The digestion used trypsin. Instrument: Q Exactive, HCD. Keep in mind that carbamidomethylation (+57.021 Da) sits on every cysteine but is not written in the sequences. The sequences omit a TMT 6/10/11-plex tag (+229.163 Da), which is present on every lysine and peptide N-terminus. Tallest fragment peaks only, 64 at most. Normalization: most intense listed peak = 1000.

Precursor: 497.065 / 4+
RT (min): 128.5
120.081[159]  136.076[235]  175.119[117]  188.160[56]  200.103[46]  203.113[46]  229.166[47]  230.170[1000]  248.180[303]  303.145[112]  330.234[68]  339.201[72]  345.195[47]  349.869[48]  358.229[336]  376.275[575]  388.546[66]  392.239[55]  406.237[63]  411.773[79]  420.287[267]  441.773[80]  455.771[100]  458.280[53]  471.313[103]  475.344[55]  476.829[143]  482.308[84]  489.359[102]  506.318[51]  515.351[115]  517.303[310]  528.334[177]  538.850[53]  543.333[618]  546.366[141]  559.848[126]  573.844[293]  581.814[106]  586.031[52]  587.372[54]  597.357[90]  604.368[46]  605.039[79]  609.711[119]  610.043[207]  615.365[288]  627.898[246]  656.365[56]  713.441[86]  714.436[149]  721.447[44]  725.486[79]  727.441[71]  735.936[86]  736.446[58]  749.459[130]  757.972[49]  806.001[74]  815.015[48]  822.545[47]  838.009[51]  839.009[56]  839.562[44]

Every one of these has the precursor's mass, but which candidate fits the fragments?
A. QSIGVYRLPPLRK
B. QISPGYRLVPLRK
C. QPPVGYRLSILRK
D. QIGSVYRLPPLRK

Candidate D: QIGSVYRLPPLRK. Count the b and y ions that match: 11 for A, 6 for B, 3 for C and 13 for D.

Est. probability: 99%
Assigned peaks: 230.17 = whole tag, 376.28 = y1+, 358.23 = b1+, 517.30 = b7++, 573.84 = b8++, 615.37 = b4+, 420.29 = y5++, 627.90 = y8-NH3++, 136.08 = immonium Y, 528.33 = b3+, 714.44 = b5+, 476.83 = y6++, 546.37 = y7-NH3++, 749.46 = y11-NH3++, 515.35 = y2-NH3+, 471.31 = b2+, 597.36 = b4-H2O+, 411.77 = y5-NH3++, 725.49 = y4-NH3+, 806.00 = y12-NH3++, 727.44 = b11++, 330.23 = a1+, 587.37 = a4+, 757.97 = y11++, 822.55 = y5-NH3+, 839.56 = y5+